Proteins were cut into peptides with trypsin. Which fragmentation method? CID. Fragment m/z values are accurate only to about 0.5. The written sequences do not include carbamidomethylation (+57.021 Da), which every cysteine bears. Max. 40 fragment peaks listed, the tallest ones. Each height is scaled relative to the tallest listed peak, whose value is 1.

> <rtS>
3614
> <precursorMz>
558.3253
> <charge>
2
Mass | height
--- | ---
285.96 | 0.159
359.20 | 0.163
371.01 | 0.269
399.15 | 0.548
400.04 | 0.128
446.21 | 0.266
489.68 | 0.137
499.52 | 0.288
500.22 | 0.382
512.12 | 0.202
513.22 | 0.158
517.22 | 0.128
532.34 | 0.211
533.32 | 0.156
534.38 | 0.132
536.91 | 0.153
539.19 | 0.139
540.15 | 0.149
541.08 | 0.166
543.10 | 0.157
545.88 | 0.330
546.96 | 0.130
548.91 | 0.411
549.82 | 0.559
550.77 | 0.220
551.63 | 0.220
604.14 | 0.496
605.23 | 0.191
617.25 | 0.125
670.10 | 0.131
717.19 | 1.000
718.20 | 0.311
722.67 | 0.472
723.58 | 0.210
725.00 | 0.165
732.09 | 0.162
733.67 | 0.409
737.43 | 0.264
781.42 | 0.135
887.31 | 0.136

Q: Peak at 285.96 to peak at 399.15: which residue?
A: The match is leucine or isoleucine (L/I): gap 113.19, residue mass 113.08.

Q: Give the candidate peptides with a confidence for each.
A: DLGILSASIAR
Chance of being right: 99%

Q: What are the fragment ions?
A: b3 (285.96), y3 or y7++ (359.20), a4 (371.01), b4 (399.15), b4 M+1 (400.04), y4 (446.21), b5 (512.12), y5 (517.22), p-H2O++ (548.91), y6 (604.14), y6 M+1 (605.23), b7 (670.10), y7 (717.19), y7 M+1 (718.20), y9 (887.31)